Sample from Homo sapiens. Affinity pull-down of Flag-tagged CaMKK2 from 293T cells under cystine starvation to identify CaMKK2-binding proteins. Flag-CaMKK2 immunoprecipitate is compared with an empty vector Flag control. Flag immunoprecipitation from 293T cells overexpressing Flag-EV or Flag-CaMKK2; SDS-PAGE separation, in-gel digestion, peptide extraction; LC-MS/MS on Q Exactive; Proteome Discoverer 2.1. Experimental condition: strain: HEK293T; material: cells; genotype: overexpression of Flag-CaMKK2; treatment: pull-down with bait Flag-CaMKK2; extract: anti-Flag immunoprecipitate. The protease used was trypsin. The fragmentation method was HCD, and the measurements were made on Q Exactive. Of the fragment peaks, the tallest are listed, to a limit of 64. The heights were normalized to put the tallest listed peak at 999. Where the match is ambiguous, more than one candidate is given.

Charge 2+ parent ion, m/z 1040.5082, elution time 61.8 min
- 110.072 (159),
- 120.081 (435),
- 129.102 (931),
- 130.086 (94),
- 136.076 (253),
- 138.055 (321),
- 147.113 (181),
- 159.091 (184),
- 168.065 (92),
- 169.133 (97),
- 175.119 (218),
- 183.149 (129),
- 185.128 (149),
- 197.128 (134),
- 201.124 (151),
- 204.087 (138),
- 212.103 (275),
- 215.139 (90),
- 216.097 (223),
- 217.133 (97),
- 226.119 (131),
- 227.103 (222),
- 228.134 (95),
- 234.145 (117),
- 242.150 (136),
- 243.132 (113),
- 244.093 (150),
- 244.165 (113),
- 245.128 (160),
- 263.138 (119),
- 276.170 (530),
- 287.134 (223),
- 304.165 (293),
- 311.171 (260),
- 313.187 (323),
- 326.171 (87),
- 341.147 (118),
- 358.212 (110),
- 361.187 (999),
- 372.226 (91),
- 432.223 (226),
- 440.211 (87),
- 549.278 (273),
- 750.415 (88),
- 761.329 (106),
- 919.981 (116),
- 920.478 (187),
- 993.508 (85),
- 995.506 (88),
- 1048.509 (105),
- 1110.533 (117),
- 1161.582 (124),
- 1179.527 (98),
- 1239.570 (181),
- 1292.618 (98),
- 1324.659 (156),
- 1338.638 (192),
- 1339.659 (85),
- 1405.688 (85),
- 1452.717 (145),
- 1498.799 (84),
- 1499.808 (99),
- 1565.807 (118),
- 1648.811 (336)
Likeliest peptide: [Carbamidomethyl]-VFGAPNVVEDEIDQYLSK
Assignment confidence: 0.75
Alternatives: other (0.25)
Interpreted peaks: y1 +K (147.113), y2 +S (234.145), y8 (995.506), y9 +D (1110.533), y10 +E (1239.570), y11 +V (1338.638), y14 +PNV (1648.811), b2 +[Carbamidomethyl]-VF (304.165), b3 +G (361.187), b4 +A (432.223), y1-NH3 (130.086), a1 (129.102), a2 (276.170), int. LS (201.124), int. PN (212.103), int. EI-CO (215.139), int. DQ-CO (216.097), int. GAP (226.119), int. EI (243.132), int. DQ (244.093), int. PNV (311.171), int. NVV (313.187), imm F (120.081), imm Y (136.076)